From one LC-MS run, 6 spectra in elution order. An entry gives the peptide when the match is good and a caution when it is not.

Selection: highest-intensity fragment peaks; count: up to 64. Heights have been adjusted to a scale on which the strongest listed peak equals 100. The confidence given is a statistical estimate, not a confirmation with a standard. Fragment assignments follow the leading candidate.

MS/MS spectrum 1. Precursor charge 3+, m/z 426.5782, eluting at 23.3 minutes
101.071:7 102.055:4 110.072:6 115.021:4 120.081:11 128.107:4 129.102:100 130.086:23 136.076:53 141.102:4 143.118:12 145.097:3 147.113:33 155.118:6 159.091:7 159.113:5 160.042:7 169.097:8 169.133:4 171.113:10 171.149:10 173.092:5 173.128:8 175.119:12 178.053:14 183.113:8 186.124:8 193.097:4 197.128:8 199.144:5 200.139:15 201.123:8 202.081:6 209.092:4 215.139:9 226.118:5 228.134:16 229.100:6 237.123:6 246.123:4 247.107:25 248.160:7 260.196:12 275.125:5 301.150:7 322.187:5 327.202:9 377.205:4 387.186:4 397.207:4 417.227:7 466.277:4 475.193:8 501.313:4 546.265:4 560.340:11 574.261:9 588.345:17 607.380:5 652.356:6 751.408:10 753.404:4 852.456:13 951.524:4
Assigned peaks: {"129.102": "a1", "130.086": "y1-NH3", "136.076": "immonium Y", "143.118": "internal AV-CO", "147.113": "y1", "171.113": "internal AV", "171.149": "internal VV-CO", "173.128": "internal VT-CO", "183.113": "internal VT-H2O", "199.144": "internal VV", "200.139": "a2", "201.123": "internal VT", "228.134": "b2", "327.202": "b3", "501.313": "y4", "588.345": "y5", "751.408": "y6", "852.456": "y7", "951.524": "y8"}
Candidates: {"[Carbamidomethyl]-VAVVTYSTRPK": 0.60, "something unlisted": 0.40}
Observed mass: 1276.713 Da

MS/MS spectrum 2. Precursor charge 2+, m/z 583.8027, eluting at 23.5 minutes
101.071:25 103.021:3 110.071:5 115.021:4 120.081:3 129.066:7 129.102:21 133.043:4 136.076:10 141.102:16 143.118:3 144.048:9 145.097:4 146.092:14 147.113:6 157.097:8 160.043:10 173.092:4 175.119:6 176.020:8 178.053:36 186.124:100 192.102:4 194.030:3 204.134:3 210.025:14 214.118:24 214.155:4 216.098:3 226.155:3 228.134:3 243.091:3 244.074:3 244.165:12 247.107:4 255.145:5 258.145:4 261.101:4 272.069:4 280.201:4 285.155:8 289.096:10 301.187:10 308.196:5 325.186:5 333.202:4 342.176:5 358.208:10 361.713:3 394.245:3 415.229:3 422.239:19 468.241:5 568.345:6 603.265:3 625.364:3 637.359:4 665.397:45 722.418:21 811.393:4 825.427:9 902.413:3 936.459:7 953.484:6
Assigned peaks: {"101.071": "immonium Q", "129.102": "y1-H2O", "133.043": "immonium C(cam)", "147.113": "y1", "186.124": "a2", "214.118": "b2", "226.155": "y2-H2O", "244.165": "y2", "308.196": "internal PPI", "325.186": "internal PIN", "333.202": "y6++", "342.176": "b3", "358.208": "y3", "422.239": "internal PPIN", "568.345": "y5", "665.397": "y6", "825.427": "y7", "936.459": "y8-NH3", "953.484": "y8"}
Candidates: {"[Carbamidomethyl]-GVQC[Carbamidomethyl]PPINPK": 0.70, "something unlisted": 0.30}
Observed mass: 1165.591 Da

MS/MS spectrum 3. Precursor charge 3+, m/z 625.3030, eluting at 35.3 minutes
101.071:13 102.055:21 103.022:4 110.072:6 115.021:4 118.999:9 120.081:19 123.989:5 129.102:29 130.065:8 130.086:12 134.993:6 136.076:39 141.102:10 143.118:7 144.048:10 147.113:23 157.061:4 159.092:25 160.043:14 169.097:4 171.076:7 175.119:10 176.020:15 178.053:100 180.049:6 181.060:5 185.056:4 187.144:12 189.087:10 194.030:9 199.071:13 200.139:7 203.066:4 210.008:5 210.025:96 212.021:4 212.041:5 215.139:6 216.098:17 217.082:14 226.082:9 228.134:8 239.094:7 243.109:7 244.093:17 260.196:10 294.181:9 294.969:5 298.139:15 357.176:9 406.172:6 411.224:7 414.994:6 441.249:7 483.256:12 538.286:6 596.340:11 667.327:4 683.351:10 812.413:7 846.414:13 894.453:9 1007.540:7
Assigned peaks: {"101.071": "immonium Q", "102.055": "immonium E", "120.081": "immonium F", "129.102": "y1-H2O", "130.086": "y1-NH3", "136.076": "immonium Y", "147.113": "y1", "169.097": "b3-NH3++", "294.181": "y2", "298.139": "internal PAE", "406.172": "internal YNQ", "411.224": "internal PAEI", "441.249": "y3", "483.256": "b4", "596.340": "b5", "683.351": "y5", "812.413": "b7", "846.414": "y6"}
Candidates: {"[Carbamidomethyl]-KPAEITDSEYNQFFK": 0.30, "KPAE[Carbamidomethyl]ITDSEYNQFFK": 0.20, "K[Carbamidomethyl]PAEITDSEYNQFFK": 0.05, "something unlisted": 0.45}
Observed mass: 1872.887 Da

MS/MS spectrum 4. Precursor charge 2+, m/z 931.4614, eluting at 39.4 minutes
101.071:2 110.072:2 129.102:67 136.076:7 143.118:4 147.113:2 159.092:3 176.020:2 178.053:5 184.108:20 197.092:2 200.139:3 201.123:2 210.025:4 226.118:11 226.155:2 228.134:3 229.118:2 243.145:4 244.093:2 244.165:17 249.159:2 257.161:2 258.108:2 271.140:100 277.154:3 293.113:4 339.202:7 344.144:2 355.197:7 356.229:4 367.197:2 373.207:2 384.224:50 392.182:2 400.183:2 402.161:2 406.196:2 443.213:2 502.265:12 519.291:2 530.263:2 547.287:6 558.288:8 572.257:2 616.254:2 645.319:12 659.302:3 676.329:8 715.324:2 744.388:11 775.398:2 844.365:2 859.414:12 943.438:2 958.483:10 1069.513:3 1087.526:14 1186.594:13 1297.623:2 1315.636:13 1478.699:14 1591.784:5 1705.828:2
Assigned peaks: {"101.071": "immonium Q", "129.102": "a1", "136.076": "immonium Y", "147.113": "y1", "200.139": "internal NL-CO", "201.123": "internal EV-CO", "226.155": "y2-H2O", "228.134": "internal NL", "229.118": "internal EV", "243.145": "a2", "244.165": "y2", "249.159": "internal LY-CO", "258.108": "internal QE", "271.140": "b2", "277.154": "internal LY", "293.113": "internal YE", "344.144": "internal EVD", "355.197": "y3-H2O", "356.229": "a3", "367.197": "b3-NH3", "373.207": "y3", "384.224": "b3", "392.182": "internal YEV", "402.161": "internal SGQE", "406.196": "internal LYE", "443.213": "internal VEVD", "519.291": "a4", "530.263": "b4-NH3", "547.287": "b4", "558.288": "y5", "645.319": "y6", "659.302": "b5-NH3", "676.329": "b5", "744.388": "y7", "775.398": "b6", "859.414": "y8", "958.483": "y9", "1069.513": "y10-H2O", "1087.526": "y10", "1186.594": "y11", "1297.623": "y12-H2O", "1315.636": "y12", "1478.699": "y13", "1591.784": "y14", "1705.828": "y15"}
Candidates: {"[Carbamidomethyl]-VNLYEVEVDVSGQEPK": 0.80, "something unlisted": 0.20}
Observed mass: 1860.908 Da

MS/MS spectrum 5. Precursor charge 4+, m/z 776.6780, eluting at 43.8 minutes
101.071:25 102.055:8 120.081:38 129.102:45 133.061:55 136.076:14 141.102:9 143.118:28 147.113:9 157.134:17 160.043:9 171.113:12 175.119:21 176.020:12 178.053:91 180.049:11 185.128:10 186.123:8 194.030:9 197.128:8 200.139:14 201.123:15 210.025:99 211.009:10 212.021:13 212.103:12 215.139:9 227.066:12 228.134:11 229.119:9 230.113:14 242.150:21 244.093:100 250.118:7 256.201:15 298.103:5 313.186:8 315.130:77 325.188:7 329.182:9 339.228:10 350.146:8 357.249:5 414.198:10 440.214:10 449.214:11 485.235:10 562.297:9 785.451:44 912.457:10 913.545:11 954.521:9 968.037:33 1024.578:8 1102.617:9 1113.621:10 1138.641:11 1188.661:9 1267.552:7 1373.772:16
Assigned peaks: {"101.071": "immonium Q", "102.055": "immonium E", "120.081": "immonium F", "175.119": "y1", "212.103": "internal TAG-H2O", "227.066": "b2-NH3", "228.134": "internal AGV", "230.113": "internal TAG", "242.150": "internal AVA", "244.093": "b2", "298.103": "b3-NH3", "313.186": "internal ALQ", "315.130": "b3", "329.182": "internal EAK", "350.146": "internal PDH", "414.198": "b4", "449.214": "internal PDHV", "485.235": "b5", "562.297": "internal PDHVI", "785.451": "y7", "913.545": "y8", "968.037": "y17++", "1024.578": "y18++", "1102.617": "y20++", "1113.621": "y10", "1188.661": "y22++", "1373.772": "y12"}
Candidates: {"DQAVALQTAGVIPDHVIFLEAKPTVLAER via the M+2 peak": 0.55, "DQAVALQ[Deamidated]TAGVIPDHVIFLEAKPTVLAER via the M+1 peak": 0.35}
Observed mass: 3102.683 Da (M+2 peak)

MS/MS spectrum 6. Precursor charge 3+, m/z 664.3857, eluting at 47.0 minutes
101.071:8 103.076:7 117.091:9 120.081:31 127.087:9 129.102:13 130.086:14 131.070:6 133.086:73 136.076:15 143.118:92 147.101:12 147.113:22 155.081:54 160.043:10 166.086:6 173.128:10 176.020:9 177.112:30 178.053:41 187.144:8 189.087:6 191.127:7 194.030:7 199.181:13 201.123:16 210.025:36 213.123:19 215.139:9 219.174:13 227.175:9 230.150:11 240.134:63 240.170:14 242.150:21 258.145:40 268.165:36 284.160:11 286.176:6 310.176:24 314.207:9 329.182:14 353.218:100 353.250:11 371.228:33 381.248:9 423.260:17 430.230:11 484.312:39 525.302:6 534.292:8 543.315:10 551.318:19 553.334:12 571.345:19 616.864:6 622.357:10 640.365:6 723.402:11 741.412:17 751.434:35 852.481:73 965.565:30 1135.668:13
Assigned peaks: {"101.071": "immonium Q", "127.087": "internal PG-CO", "129.102": "y1-H2O", "130.086": "y1-NH3", "136.076": "immonium Y", "143.118": "a1", "147.113": "y1", "155.081": "internal PG", "173.128": "internal SI-CO", "187.144": "internal IT-CO", "189.087": "internal ST", "199.181": "internal II-CO", "201.123": "internal SI", "215.139": "internal IT", "227.175": "internal II", "230.150": "a2", "240.134": "b2-H2O", "242.150": "internal IQ", "258.145": "b2", "268.165": "internal PGL", "310.176": "y2", "314.207": "internal SII", "329.182": "internal SIQ", "353.218": "b3-H2O", "371.228": "b3", "381.248": "internal PGLI", "423.260": "y3", "430.230": "internal TSIQ", "484.312": "b4", "534.292": "y4-NH3", "551.318": "y4", "553.334": "b5-H2O", "571.345": "b5", "616.864": "y11++", "640.365": "b6-H2O", "741.412": "b7-H2O", "751.434": "y6", "852.481": "y7", "965.565": "y8", "1135.668": "y10"}
Candidates: {"[Carbamidomethyl]-LSIISSTPGLITSIQLYK": 0.75, "something unlisted": 0.25}
Observed mass: 1990.135 Da

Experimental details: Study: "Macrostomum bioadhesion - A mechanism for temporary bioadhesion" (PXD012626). Organism(s): Macrostomum lignano. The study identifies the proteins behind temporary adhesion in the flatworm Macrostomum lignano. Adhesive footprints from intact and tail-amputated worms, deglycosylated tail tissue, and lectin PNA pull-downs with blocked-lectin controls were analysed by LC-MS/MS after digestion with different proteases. The sample: strain: DV1; material: adhesive footprints. Protein cleavage by trypsin. Fragmentation by HCD; spectra measured on Q Exactive.